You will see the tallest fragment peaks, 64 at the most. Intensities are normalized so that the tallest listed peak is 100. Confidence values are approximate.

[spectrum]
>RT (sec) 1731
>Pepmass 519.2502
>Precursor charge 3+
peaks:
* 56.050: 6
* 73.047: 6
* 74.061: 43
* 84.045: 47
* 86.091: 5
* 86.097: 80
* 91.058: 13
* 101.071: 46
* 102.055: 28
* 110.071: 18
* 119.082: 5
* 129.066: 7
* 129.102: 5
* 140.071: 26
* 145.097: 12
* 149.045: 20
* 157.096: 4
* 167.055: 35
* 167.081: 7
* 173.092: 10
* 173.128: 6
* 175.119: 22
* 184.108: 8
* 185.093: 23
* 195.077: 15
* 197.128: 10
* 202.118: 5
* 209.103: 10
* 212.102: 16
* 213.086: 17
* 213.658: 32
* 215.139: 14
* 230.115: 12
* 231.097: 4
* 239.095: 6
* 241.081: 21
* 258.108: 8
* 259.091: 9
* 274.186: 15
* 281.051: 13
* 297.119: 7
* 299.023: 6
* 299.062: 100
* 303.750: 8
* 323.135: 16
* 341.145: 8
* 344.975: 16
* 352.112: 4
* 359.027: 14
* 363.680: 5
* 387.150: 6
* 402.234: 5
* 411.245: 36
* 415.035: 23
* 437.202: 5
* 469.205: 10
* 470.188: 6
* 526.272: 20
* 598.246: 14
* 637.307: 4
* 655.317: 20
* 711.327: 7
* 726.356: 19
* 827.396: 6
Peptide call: QTQEELTAEDHVR
Match confidence: very high
Modified residues: none
Chemical formula: C63H102N20O26
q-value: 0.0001
Order taken from the database: Q1-T2, Q3-L6
Labelled peaks:
y1 175.12
y2 274.19
y3 411.25
y4 526.27
y5 655.32
y6 726.36
y6++ 363.68
y7 827.40
b2 230.12
y5-H2O 637.31
b2-H2O 212.10
b2-NH3 213.09
b3-NH3 341.15
b4-H2O 469.21
b4-NH3 470.19
b5-H2O 598.25
b6-H2O 711.33
a1 101.07
a2 202.12
internal QEE 387.15
imm(T) 74.06
imm(E-H2O) 84.05
imm(L/I) 86.10
imm(E) 102.06
imm(H) 110.07

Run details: The analysed material came from Fructobacillus tropaeoli. Sample conditions: strain: CRL 2034; material: cell-free extract; medium: MRSf; time: 24 h growth; extract: size-exclusion chromatography selenium peak fraction, trypsin digest. Proteins were subjected to digestion with trypsin. How were the spectra acquired? On Q Exactive HF, using HCD.